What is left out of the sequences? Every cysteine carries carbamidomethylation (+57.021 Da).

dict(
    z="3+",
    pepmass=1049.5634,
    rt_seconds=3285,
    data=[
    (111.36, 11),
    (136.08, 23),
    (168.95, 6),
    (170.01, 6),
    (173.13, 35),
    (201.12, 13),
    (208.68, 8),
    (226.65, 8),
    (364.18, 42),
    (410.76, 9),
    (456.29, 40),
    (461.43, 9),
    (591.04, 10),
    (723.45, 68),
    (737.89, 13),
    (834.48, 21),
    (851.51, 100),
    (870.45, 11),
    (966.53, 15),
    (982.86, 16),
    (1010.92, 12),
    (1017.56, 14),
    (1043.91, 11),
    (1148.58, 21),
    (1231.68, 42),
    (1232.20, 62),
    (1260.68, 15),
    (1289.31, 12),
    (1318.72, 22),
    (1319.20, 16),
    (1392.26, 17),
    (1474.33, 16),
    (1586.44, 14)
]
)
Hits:
- SIYFSSPKGHLTRLGLEFFDQPAVPLAR	90%
Calculated mass: 3145.6713 Da
Bond coverage: 11 of 27
Source protein: DNA-3-methyladenine glycosylase (MPG, P29372)
Stretches of unproven order: S1-I2, P7-R13, L14-E17, P22-V24, P25-R28
Fragment ions:
136.08	immonium Y
173.13	a2
201.12	b2
364.18	b3
456.29	y4
723.45	y7
737.89	b13^2
834.48	y8-NH3
851.51	y8
966.53	y9
982.86	y26^3
1017.56	b18^2
1043.91	precursor-NH3^3
1148.58	b20^2
1231.68	y22^2
1260.68	y11
1318.72	y24^2
1392.26	y25^2

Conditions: Source species: Homo sapiens. The protease used was trypsin. Fragmentation = HCD.